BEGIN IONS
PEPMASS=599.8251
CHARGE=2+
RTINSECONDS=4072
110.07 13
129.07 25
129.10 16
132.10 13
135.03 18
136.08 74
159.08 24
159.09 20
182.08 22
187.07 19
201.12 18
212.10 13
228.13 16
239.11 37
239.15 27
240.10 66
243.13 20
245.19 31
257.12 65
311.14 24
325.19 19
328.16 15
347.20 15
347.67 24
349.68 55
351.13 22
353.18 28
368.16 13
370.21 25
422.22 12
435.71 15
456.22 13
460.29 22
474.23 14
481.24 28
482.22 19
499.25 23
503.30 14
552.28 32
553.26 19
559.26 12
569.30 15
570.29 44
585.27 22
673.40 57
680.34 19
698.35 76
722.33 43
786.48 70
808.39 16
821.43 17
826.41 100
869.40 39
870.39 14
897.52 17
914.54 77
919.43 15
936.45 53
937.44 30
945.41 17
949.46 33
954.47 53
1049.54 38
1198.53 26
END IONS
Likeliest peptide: QQIEAQQQLL
Match confidence: very high
Lower-ranked matches: -
Formula: C51H87N15O18
Calculated mass: 1197.6354 Da
Mass error: +0.2 ppm
Bond coverage: 8 of 9
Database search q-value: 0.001
Protein match: Apoptosis-stimulating of p53 protein 2 (TP53BP2, Q13625)
Location: 140-149
Organism: Homo sapiens
Measured neutral mass: 1197.636 Da
Order not fixed by the main ion series: none
Marked peaks:
826.41  b7
698.35  b6
240.10  b2-17
257.12  b2
936.45  b8-18
954.47  b8
570.29  b5
1049.54  b9-18
239.11  b2-18
552.28  b5-18
245.19  y2
937.44  b8-17
481.24  b4-18
353.18  b3-17
370.21  b3
499.25  b4
243.13  int. IE
680.34  b6-18
553.26  b5-17
482.22  b4-17
808.39  b7-18
328.16  int. AQQ
456.22  int. AQQQ
132.10  y1

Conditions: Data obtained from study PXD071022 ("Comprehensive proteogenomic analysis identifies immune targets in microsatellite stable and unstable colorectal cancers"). The sample was obtained from Homo sapiens. The peptides were measured without protease digestion. Measured on Orbitrap Ascend.